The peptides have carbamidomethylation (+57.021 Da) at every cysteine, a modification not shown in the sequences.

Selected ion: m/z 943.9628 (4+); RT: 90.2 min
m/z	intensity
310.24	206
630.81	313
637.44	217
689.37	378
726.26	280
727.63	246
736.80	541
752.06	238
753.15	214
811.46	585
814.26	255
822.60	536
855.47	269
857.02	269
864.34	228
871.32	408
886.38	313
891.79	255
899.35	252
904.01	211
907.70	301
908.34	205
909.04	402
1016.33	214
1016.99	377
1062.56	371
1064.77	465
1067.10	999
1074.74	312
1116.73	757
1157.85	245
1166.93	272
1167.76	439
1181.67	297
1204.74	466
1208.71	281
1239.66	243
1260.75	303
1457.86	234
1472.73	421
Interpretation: APGTPVVTEN[Deamidated]TATSITVTWDSGNPDPVSYYVIEYK (low); APGTPVVTENTATSITVTWDSGNPDPVSYYVIEYK picked at isotope +1 (very low); APGTPVVTENTATSITVTWDSGN[Deamidated]PDPVSYYVIEYK (very low)
Observed mass: 3771.822 Da
Peak labels, taking the likeliest candidate:
m/z 310.24: y2
m/z 630.81: y10 2+
m/z 822.60: y14 2+
m/z 871.32: b18 2+
m/z 1016.33: y17 2+
m/z 1064.77: y8
m/z 1067.10: y18 2+
m/z 1116.73: y19 2+
m/z 1166.93: y20 2+
m/z 1260.75: y10
m/z 1472.73: y12

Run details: The study covers Mus musculus and Rattus norvegicus. The sample: material: brain membrane fraction; treatment: affinity purification with anti-NRX1-3; method: Orbitrap Elite, CID top10. enzyme=trypsin. Fragmentation used: CID. Fragment masses are of low resolution, good to about 0.5 m/z.